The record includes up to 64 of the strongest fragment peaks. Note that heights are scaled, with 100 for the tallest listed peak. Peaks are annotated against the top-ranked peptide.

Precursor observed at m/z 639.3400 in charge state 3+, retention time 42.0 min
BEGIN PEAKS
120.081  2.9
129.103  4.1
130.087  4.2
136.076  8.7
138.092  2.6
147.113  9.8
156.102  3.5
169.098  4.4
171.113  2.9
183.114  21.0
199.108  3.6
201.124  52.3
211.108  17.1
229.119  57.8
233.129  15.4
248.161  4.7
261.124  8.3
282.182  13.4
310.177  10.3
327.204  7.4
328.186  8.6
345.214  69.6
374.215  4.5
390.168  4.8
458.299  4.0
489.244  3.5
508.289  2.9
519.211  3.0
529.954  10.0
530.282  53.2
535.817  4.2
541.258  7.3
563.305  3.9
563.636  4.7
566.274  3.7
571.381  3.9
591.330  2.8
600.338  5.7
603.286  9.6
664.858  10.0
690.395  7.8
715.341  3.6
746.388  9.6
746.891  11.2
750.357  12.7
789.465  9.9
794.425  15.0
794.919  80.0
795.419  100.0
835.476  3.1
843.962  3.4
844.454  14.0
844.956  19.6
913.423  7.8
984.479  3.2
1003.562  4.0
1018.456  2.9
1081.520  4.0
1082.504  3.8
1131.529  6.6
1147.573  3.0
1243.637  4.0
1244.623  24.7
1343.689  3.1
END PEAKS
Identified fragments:
147.113 y1
248.161 y2
345.214 y3
458.299 y4
571.381 y5
535.817 y9++
600.338 y10++
664.858 y11++
746.388 y12++
794.919 y13++
530.282 y13+++
844.454 y14++
563.305 y14+++
229.119 b2
328.186 b3
129.103 y1-H2O
130.087 y1-NH3
327.204 y3-H2O
591.330 y10-H2O++
211.108 b2-H2O
310.177 b3-H2O
201.124 a2
171.113 int. PT-CO
199.108 int. PT
233.129 int. PY-CO
261.124 int. PY
390.168 int. PYE
519.211 int. PYEE
136.076 imm(Y)
563.636 y14+++ isotope
746.891 y12++ isotope
795.419 y13++ isotope
844.956 y14++ isotope
Suggested sequence: EVVPYEEN(deam)RVELIPTK
Posterior probability: 99%
Mods: deamidation on N8
Theoretical neutral mass: 1914.9939 Da
Matched intensity: 75%
Bonds covered: 11 of 15
Taxon: Homo sapiens
Measured neutral mass: 1914.998 Da
Stretches of unproven order: E1-V2, N8-E11

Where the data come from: The sample was prepared from Homo sapiens. Proteins were proteolysed with trypsin. Precursors were fragmented using HCD.